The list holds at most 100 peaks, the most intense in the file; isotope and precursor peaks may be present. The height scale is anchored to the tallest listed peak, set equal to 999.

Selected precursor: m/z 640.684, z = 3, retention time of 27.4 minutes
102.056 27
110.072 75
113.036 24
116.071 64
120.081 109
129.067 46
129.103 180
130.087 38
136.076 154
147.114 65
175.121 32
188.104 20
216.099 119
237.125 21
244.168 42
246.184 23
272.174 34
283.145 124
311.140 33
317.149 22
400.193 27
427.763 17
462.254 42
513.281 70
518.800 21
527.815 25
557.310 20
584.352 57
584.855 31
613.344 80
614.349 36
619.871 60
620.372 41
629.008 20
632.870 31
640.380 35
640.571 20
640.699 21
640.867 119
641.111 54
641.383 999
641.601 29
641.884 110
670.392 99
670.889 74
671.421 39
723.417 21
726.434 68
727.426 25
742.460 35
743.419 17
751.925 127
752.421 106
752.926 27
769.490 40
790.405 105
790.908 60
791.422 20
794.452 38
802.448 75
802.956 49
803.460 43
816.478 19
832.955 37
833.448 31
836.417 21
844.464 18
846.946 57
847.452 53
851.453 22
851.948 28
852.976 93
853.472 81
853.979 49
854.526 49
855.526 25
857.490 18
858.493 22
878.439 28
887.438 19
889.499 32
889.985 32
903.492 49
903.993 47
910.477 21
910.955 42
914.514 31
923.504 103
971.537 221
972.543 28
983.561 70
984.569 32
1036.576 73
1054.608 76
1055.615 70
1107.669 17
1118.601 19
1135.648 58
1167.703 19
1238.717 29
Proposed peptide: TNTTYTALAEKLNLNPR - 99%
PTMs: none | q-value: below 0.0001 | Neutral mass: 1919.030 Da | Order not fixed by the main ion series: T1-N2, N13-N15
Identified fragments: {"136.076": "immonium Y", "751.925": "y(13)++", "216.099": "b(2)", "752.421": "y(13)++ iso1", "670.392": "y(12)++", "852.976": "y(15)++", "853.472": "y(15)++ iso1", "613.344": "y(5)", "1054.608": "y(9)", "802.448": "y(14)++", "670.889": "y(12)++ iso1", "983.561": "y(8)", "1055.615": "y(9) iso1", "726.434": "y(6)", "619.871": "y(11)++", "584.352": "y(10)++", "802.956": "y(14)++ iso1", "854.526": "y(7)", "853.979": "y(15)++ iso2", "803.460": "y(14)++ iso2", "620.372": "y(11)++ iso1", "614.349": "y(5) iso1", "272.174": "y(2)", "984.569": "y(8) iso1", "175.121": "y(1)", "584.855": "y(10)++ iso1", "1238.717": "y(11)", "752.926": "y(13)++ iso2", "400.193": "b(4)-H2O", "102.056": "immonium E", "855.526": "y(7) iso1", "527.815": "y(9)++", "317.149": "b(3)", "518.800": "y(9)-H2O++", "188.104": "a(2)", "1167.703": "y(10)", "844.464": "y(15)-NH3++", "427.763": "y(7)++", "743.419": "y(13)-NH3++"}

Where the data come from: Sample origin: Acididesulfobacillus acetoxydans. Sample conditions: strain: DSM 29876; material: cells; medium: anoxic basal medium with glycerol and yeast extract; time: mid-exponential phase; treatment: nitrate as electron acceptor (20 mM nitrate). Protease for the digest: trypsin. Data were collected with HCD fragmentation on Orbitrap Exploris 480.